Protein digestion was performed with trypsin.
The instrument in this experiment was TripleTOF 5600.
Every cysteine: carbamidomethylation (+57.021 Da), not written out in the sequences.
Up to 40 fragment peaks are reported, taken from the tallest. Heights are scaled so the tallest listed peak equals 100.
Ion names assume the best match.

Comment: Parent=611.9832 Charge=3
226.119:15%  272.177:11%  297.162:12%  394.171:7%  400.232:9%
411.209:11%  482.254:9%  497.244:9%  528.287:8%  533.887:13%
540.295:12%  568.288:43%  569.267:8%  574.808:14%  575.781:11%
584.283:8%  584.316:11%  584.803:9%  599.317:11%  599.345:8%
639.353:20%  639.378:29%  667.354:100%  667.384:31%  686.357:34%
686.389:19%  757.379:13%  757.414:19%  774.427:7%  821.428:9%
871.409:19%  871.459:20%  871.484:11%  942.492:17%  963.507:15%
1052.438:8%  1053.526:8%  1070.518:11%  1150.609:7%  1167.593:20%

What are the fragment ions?
400.232 y3 +QPR | 528.287 y4 +Q | 599.317 y5 +A | 686.357 y6 +S | 942.492 y9 +ANA | 1070.518 y11 +GA | 1167.593 y12 +P | 497.244 b5 | 568.288 b6 +A | 667.354 b7 +V | 821.428 b9 +PG | 963.507 b11 +AA | 482.254 b11^2 | 1053.526 y11-NH3 | 575.781 y12-NH3^2 | 226.119 internal QP

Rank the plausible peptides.
RDPGAAVPGAANASAQQPR - 99%

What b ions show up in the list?
b5, b6, b7, b9 and b11.

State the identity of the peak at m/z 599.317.
It is y5 at m/z 599.317: the last 5 residues (AQQPR), charge 1+.

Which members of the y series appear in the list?
y3, y4, y5, y6, y9, y11 and y12.